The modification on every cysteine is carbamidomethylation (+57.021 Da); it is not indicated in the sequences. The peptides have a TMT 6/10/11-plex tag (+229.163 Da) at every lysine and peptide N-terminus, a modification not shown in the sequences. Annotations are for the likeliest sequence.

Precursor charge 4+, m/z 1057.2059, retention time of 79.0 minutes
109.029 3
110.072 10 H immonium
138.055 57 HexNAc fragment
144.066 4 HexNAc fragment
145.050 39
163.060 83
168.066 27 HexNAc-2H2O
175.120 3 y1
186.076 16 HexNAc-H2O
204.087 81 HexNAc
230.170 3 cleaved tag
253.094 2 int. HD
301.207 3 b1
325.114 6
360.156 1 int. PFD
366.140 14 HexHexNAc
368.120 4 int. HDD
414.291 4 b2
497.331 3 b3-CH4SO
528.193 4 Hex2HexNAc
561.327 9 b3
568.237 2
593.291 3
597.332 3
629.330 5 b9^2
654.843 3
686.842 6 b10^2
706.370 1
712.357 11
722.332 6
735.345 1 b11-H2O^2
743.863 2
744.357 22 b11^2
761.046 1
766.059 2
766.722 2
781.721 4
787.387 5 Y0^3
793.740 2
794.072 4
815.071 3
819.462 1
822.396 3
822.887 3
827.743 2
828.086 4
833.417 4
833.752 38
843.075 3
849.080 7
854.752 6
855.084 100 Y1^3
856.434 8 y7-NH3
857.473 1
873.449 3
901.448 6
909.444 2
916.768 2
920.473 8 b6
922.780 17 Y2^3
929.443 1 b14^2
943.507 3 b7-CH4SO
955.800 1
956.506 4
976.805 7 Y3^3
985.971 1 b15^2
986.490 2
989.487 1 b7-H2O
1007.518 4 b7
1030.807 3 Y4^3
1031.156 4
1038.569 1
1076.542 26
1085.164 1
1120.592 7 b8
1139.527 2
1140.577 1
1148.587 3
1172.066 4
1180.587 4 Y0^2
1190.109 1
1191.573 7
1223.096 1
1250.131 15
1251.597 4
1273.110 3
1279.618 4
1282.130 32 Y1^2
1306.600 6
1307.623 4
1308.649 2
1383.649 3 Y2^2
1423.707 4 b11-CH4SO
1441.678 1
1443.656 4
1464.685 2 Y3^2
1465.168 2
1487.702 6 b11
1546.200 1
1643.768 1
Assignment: ALM[Oxidation]PFDSLHDDPCLLTN[Glycan:HexNAc2Hex9]R via the M+1 peak (prob. 90%)
PTMs: oxidation on M3 and an N-glycan of composition HexNAc2Hex9 on N17
Explained intensity: 57%
Bonds covered: 12 of 17
Taxon: Mus musculus

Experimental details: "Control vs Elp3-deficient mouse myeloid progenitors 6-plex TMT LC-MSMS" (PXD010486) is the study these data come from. Material from Mus musculus was analysed. Recorded for this sample: material: bone marrow myeloid progenitor cells (Lineage- Sca1- Kit+); genotypes mixed: control (Elp3 floxed) and Elp3-deficient (Elp3 floxed vav-iCre), 3 each. Enzyme used for proteolysis: trypsin. MS/MS acquired on Q Exactive.